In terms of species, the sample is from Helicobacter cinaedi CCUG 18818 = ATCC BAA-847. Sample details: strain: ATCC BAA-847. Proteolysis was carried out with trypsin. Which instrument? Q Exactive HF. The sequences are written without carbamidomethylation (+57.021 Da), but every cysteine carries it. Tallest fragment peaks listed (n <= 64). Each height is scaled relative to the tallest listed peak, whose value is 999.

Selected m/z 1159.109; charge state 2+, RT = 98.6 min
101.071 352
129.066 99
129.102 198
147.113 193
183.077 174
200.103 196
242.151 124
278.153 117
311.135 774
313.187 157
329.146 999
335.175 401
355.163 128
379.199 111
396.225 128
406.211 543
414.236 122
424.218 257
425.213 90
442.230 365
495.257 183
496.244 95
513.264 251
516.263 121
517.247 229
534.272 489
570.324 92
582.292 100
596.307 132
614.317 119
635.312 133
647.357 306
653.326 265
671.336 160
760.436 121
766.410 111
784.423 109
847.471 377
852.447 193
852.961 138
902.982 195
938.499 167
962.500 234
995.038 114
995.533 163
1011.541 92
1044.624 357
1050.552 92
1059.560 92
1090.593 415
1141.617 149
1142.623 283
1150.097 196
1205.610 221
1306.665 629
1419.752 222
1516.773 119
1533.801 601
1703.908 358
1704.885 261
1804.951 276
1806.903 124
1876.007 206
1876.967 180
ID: EAQLATGINITDKDSLIQAGMK, probability 0.99
Modified residues: none | Elemental formula: C98H169N27O35S | Share of listed intensity explained: 83% | Bond coverage: 19 of 21 | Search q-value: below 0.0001 | Precursor neutral mass: 2316.203 Da | Residues whose order the peaks leave open: E1-Q3
Fragment matches:
147.113 → y(1)
278.153 → y(2)
335.175 → y(3)
406.211 → y(4)
534.272 → y(5)
647.357 → y(6)
760.436 → y(7)
847.471 → y(8)
962.500 → y(9)
1090.593 → y(10)
1205.610 → y(11)
1306.665 → y(12)
1419.752 → y(13)
1533.801 → y(14)
1703.908 → y(16)
852.447 → y(16)^2
1804.951 → y(17)
902.982 → y(17)^2
1876.007 → y(18)
938.499 → y(18)^2
995.038 → y(19)^2
329.146 → b(3)
442.230 → b(4)
513.264 → b(5)
614.317 → b(6)
671.336 → b(7)
784.423 → b(8)
1011.541 → b(10)
129.102 → y(1)-18
517.247 → y(5)-17
1516.773 → y(14)-17
1050.552 → y(20)-17^2
183.077 → b(2)-18
311.135 → b(3)-18
424.218 → b(4)-18
495.257 → b(5)-18
496.244 → b(5)-17
596.307 → b(6)-18
653.326 → b(7)-18
766.410 → b(8)-18
414.236 → a(4)
1150.097 → p-18^2
129.066 → int(AG)
200.103 → int(AQ)
242.151 → int(QL)
313.187 → int(AQL)
101.071 → Q immonium
995.533 → y(19)^2 13C